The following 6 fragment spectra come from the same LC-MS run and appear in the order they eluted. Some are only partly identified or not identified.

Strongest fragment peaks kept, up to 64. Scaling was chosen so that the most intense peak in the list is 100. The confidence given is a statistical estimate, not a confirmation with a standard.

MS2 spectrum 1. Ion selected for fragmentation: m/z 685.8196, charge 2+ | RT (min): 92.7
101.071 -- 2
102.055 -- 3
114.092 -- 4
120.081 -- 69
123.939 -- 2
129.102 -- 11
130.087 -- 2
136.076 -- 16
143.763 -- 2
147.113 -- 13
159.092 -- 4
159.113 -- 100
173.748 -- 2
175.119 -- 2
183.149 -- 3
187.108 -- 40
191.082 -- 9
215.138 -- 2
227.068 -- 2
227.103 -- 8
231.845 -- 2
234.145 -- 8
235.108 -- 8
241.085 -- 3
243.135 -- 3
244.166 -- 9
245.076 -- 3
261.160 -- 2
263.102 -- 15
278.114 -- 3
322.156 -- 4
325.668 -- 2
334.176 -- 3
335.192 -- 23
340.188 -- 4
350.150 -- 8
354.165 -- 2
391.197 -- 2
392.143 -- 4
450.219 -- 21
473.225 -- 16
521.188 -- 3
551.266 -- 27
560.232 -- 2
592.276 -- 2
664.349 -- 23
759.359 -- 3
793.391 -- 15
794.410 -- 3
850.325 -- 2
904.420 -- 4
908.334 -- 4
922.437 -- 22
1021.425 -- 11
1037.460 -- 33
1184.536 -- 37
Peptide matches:
1. SVFDEELTN[Deamidated]TSK (very high)
Matched peaks:
102.055	imm. E
120.081	imm. F
129.102	y_1-H2O
130.087	y_1-NH3
147.113	y_1
159.113	a_2
187.108	b_2
215.138	int. LT
234.145	y_2
235.108	int. FD-CO
243.135	int. EL
245.076	int. DE
263.102	int. FD
334.176	b_3
335.192	y_3
392.143	int. FDE
450.219	y_4
473.225	int. EELT
521.188	int. FDEE
551.266	y_5
560.232	b_5-H2O
664.349	y_6
793.391	y_7
904.420	y_8-H2O
922.437	y_8
1037.460	y_9
1184.536	y_10

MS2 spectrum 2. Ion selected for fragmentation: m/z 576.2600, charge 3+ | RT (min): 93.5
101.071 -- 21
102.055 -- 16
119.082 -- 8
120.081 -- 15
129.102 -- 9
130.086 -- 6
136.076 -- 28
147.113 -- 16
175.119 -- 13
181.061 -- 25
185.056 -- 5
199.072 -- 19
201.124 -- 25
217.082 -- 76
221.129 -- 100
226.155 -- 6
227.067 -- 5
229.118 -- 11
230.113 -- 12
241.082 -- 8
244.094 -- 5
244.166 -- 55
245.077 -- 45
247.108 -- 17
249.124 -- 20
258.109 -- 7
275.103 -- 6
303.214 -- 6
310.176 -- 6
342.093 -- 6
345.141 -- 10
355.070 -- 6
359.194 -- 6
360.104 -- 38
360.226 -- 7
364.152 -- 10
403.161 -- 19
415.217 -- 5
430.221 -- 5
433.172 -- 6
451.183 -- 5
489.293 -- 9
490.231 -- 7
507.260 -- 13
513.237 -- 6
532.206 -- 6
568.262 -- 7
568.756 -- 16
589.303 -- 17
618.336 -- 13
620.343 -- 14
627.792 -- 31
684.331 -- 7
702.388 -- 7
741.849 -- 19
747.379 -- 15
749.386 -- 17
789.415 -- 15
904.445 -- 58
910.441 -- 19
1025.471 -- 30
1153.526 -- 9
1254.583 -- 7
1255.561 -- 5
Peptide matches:
1. DEDLTQDYEEWKR (very high)
Matched peaks:
101.071	imm. Q
102.055	imm. E
136.076	imm. Y
175.119	y_1
217.082	a_2
227.067	b_2-H2O
245.077	b_2
303.214	y_2
342.093	b_3-H2O
345.141	int. TQD
360.104	b_3
489.293	y_3
513.237	y_7++
568.262	y_8-H2O++
568.756	y_8-NH3++
618.336	y_4
627.792	y_9++
684.331	y_10++
741.849	y_11++
747.379	y_5
910.441	y_6
1025.471	y_7
1153.526	y_8
1254.583	y_9

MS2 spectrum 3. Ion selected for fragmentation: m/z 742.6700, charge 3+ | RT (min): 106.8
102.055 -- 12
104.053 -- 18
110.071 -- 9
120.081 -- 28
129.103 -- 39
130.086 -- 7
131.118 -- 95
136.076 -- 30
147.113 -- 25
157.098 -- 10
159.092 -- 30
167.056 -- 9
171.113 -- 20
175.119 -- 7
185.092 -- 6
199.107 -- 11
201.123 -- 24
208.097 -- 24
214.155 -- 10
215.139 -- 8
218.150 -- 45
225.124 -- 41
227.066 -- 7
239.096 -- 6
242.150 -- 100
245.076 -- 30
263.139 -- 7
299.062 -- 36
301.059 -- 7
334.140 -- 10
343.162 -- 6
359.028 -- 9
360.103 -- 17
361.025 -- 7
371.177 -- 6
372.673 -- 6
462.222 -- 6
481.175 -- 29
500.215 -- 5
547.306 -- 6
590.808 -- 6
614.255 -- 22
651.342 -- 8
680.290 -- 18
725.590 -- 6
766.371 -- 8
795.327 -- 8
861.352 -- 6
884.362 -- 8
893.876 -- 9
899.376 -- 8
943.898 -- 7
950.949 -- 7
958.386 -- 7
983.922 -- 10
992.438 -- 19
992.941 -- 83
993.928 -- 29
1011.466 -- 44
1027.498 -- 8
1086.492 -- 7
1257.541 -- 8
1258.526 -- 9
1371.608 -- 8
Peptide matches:
1. LQPTWNDLGDKYN[Deamidated]SMEDAK (very high)
Matched peaks:
102.055	imm. E
104.053	imm. M
129.103	y_1-H2O
130.086	y_1-NH3
136.076	imm. Y
147.113	y_1
159.092	imm. W
171.113	int. LG
199.107	int. PT
201.123	y_2-NH3
214.155	a_2
218.150	y_2
225.124	b_2-NH3
227.066	int. ED-H2O
242.150	b_2
245.076	int. ED
343.162	int. NDL
462.222	y_4
614.255	int. PTWND
680.290	y_6
795.327	y_7
893.876	y_15++
958.386	y_8
983.922	y_17-H2O++
992.941	y_17++
1086.492	y_9
1258.526	y_11
1371.608	y_12

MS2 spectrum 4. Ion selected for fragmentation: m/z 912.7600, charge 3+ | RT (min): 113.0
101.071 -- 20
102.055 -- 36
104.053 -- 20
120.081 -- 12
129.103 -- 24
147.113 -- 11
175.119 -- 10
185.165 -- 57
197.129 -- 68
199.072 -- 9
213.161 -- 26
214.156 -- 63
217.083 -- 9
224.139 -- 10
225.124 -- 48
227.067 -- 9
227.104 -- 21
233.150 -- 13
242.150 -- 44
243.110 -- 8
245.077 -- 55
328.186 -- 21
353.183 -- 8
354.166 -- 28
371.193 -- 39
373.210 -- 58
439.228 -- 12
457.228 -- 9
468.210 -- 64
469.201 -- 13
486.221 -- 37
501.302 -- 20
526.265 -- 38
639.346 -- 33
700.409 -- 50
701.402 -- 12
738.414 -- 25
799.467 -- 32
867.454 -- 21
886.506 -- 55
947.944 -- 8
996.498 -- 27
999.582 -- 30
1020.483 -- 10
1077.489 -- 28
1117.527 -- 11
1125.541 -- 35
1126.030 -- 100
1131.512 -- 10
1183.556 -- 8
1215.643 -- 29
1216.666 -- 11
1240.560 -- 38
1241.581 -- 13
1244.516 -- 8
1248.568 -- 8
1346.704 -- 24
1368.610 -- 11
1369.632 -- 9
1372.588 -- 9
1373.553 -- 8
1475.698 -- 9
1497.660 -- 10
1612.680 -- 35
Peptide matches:
1. QLEDPN[Deamidated]GSFSNAEMSELSVAQKPEK (low)
2. QLEDPNGSFSN[Deamidated]AEMSELSVAQKPEK (low)
Matched peaks for the leading candidate:
101.071	a_1
102.055	imm. E
104.053	imm. M
120.081	imm. F
129.103	y_1-H2O
147.113	y_1
199.072	int. SE-H2O
214.156	a_2
217.083	int. SE
224.139	b_2-H2O
225.124	b_2-NH3
227.067	int. ED-H2O
227.104	int. PE
242.150	b_2
245.077	int. ED
353.183	b_3-H2O
354.166	b_3-NH3
371.193	b_3
373.210	y_3
468.210	b_4-H2O
469.201	b_4-NH3
486.221	b_4
501.302	y_4
700.409	y_6
799.467	y_7
886.506	y_8
999.582	y_9
1077.489	y_20++
1117.527	y_21-NH3++
1126.030	y_21++
1183.556	y_22++
1215.643	y_11
1244.516	b_12-NH3
1346.704	y_12
1372.588	b_13-H2O
1373.553	b_13-NH3

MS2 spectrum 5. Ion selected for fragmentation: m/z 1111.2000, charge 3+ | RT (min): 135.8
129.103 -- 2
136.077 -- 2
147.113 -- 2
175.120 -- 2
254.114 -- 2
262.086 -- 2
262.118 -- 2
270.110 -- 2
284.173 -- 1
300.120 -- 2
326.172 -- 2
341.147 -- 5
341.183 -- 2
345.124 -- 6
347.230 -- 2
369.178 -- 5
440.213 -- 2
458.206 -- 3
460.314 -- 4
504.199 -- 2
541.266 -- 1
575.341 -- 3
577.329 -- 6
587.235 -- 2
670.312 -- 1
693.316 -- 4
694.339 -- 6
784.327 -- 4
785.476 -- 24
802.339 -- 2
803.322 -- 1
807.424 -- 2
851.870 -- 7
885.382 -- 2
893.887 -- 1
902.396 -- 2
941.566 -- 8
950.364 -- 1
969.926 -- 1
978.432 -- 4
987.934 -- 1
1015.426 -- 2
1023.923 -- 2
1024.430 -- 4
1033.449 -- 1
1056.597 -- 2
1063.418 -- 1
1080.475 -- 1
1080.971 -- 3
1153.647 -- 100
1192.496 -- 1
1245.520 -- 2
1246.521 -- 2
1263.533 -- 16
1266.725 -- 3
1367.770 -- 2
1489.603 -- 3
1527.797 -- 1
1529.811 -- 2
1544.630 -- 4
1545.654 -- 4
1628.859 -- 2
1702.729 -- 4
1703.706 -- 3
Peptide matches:
1. TSEEGTSEENKAPENVTC[Carbamidomethyl]TIPDGVPIDITVK at M+1 (high)
Matched peaks:
129.103	y_1-H2O
147.113	y_1
262.086	int. TC[Carbamidomethyl]
270.110	int. PDG
300.120	b_3-H2O
326.172	int. IPD
341.147	int. PEN
347.230	y_3
369.178	int. PDGV
440.213	int. PENV
460.314	y_4
504.199	b_5
541.266	int. PENVT
575.341	y_5
577.329	y_11++
587.235	b_6-H2O
785.476	y_7
802.339	b_15++
851.870	b_16++
893.887	b_17-NH3++
902.396	b_17++
941.566	y_9
950.364	b_9
1023.923	b_19-H2O++
1024.430	b_19-NH3++
1056.597	y_10
1080.475	b_20-H2O++
1080.971	b_20-NH3++
1153.647	y_11
1192.496	b_11
1245.520	b_12-H2O
1246.521	b_12-NH3
1263.533	b_12
1266.725	y_12
1367.770	y_13
1489.603	b_14
1527.797	y_14
1628.859	y_15
1702.729	b_16

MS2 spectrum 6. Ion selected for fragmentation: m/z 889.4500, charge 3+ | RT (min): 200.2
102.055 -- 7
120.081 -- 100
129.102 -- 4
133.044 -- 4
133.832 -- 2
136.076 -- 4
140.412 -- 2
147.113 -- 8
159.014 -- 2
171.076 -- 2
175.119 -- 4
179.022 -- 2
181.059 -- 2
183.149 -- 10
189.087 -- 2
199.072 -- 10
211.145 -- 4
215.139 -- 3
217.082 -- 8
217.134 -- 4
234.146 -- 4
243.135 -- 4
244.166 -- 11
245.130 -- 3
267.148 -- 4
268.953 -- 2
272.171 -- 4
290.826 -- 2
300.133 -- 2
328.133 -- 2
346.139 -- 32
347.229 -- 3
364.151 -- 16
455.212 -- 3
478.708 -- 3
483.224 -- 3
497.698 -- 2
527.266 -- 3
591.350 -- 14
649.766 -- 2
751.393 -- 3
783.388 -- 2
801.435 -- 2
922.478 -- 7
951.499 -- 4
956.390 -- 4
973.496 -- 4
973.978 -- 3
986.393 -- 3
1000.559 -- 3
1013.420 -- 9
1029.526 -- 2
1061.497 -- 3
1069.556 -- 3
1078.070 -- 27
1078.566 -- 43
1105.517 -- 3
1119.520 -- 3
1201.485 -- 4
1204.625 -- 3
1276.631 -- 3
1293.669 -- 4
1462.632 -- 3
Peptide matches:
1. ESFFPLTEGNLHTIQSLC[Carbamidomethyl]PFLSK at M+1 (high)
Matched peaks:
102.055	a_1
120.081	imm. F
129.102	y_1-H2O
133.044	imm. C(cam)
147.113	y_1
183.149	int. PL-CO
189.087	a_2
199.072	b_2-H2O
211.145	int. PL
215.139	int. LT
217.082	b_2
217.134	int. FP-CO
234.146	y_2
245.130	int. FP
346.139	b_3-H2O
347.229	y_3
364.151	b_3
591.350	y_5
922.478	y_16++
951.499	y_8
1029.526	y_18++
1069.556	y_19-NH3++
1078.070	y_19++
1078.566	y_19++ M+1

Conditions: The specimen is from Homo sapiens. Recorded for this sample: strain: MCF7; material: cell line. For digestion, trypsin was used. The fragmentation method was HCD.